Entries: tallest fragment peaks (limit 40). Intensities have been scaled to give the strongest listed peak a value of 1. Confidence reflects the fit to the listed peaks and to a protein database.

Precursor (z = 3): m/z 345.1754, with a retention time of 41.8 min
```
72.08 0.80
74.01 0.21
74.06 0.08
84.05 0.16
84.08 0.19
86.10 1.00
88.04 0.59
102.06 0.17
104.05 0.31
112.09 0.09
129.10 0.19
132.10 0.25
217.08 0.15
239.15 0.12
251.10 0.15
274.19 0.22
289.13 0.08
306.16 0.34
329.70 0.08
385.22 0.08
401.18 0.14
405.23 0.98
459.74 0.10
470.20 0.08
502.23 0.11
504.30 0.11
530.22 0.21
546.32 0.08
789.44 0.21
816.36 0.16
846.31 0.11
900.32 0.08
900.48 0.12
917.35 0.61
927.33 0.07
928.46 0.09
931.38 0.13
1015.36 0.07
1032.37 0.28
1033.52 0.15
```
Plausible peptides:
1. DEREVVRM, 99%
PTMs: none
Calculated mass: 1032.5022 Da
Intensity explained: 52%
Cleavages seen: 6 of 7
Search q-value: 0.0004
Organism: Homo sapiens
Precursor neutral mass: 1032.504 Da
Order not shown by the fragments: R7-M8
Matched peaks:
Imm-V	72.08
Imm-E-H2O	84.05
a1	88.04
Imm-E	102.06
Imm-M	104.05
Imm-R-NH3	112.09
a2	217.08
y2-NH3	289.13
y2	306.16
int. REV	385.22
b3	401.18
y3	405.23
y7(2+)	459.74
a4	502.23
y4	504.30
b4	530.22
y6	789.44
y7-H2O	900.48

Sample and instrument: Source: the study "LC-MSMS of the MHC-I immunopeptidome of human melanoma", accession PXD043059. The sample material stems from Homo sapiens. Recorded for this sample: extract: MHC class I immunoprecipitated peptides. The peptides were measured without protease digestion. Mass spectrometer used: orbitrap.